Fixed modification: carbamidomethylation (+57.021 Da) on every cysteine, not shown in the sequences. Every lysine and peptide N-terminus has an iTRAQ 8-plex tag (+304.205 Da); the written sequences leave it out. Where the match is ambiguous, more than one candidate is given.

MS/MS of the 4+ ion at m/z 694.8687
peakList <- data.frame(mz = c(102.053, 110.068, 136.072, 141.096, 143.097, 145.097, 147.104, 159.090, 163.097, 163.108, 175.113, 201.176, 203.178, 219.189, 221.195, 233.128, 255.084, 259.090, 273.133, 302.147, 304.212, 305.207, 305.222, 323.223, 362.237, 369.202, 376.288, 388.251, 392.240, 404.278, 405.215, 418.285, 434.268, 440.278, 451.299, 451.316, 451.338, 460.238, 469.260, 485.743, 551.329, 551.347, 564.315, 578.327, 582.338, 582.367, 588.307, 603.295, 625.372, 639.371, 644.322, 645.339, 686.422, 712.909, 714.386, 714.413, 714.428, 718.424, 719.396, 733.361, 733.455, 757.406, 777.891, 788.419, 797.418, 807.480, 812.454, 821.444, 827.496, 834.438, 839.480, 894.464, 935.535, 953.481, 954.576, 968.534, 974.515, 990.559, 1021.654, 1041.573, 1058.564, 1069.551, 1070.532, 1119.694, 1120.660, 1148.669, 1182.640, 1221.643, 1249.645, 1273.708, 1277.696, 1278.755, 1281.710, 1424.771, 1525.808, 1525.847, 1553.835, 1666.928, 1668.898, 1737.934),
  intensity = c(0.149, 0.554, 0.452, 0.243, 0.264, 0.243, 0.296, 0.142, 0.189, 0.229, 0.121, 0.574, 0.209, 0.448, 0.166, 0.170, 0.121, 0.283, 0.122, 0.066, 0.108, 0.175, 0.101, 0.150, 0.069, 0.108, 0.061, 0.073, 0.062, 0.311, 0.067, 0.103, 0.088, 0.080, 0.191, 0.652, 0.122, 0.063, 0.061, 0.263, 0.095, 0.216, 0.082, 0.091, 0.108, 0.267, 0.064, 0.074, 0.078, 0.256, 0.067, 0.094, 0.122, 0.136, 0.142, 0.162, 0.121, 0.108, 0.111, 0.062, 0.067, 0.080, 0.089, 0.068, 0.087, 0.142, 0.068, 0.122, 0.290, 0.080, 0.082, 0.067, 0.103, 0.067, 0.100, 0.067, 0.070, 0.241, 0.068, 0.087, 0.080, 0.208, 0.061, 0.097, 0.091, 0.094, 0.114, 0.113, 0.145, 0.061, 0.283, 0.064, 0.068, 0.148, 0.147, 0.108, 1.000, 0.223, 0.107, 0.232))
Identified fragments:
| m/z | ion |
|---|---|
| 451.316 | y1 +K |
| 582.367 | y2 +M |
| 839.480 | b4 |
| 1148.669 | b7 +PIV |
| 1277.696 | b8 +E |
| 639.371 | b8++ |
| 1424.771 | b9 +F |
| 712.909 | b9++ |
| 1553.835 | b10 +E |
| 1666.928 | b11 +I |
| 1737.934 | b12 +A |
| 821.444 | b4-H2O |
| 440.278 | a1 |
| 1525.847 | a10 |
Candidate sequences:
- YTNRPIVEFEIAAEEQMK (very high)
PTMs: only the fixed ones
Chemical formula: C110[13C]14H198N30[15N]2O37S
Precursor mass error: -9.7 ppm
Bonds covered: 9 of 17
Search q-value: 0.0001
Observed mass: 2775.446 Da

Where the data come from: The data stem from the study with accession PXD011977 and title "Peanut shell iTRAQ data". Sample species: Arachis hypogaea. Recorded for this sample: run type: fraction series; material: shell; extract: high-pH reversed-phase peptide fraction; itraq channels: mixed treatment conditions. Enzymatic digestion was performed using trypsin. For these measurements the instrument was TripleTOF 5600.